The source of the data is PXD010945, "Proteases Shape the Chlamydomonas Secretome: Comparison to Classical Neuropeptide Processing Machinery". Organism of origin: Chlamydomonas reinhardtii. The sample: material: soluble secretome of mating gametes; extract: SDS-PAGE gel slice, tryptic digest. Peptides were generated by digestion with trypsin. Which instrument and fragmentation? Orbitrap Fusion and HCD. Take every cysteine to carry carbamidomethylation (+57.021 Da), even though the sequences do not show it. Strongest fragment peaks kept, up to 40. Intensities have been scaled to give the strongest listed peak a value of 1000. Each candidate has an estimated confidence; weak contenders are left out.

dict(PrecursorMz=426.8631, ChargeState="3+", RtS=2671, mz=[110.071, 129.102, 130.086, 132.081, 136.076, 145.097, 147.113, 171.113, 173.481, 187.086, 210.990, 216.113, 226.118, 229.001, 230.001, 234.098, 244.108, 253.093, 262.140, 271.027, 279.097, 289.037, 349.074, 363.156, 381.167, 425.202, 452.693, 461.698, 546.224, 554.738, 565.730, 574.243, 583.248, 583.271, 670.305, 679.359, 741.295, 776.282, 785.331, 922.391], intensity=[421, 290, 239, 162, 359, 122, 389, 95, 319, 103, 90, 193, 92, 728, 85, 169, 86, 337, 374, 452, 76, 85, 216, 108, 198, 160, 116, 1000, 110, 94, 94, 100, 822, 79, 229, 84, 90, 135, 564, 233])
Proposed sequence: LGWHDSGTYDK [very high]
Modifications: none | Molecular formula: C57H79N15O19 | Precursor mass error: -0.2 ppm | Backbone bonds with an ion: 9 of 10 | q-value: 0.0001 | Protein's organism: Chlamydomonas reinhardtii | Precursor neutral mass: 1277.567 Da | Residues the ladder does not order: G7-T8
Annotated peaks:
147.113	y1
262.140	y2
425.202	y3
583.271	y5
670.305	y6
785.331	y7
922.391	y8
461.698	y8^2
554.738	y9^2
583.248	y10^2
171.113	b2
129.102	y1-18
130.086	y1-17
452.693	y8-18^2
546.224	y9-17^2
574.243	y10-18^2
216.113	internal-GW-28
244.108	internal-GW
253.093	internal-HD
279.097	internal-YD
381.167	internal-GWH
110.071	immonium H
136.076	immonium Y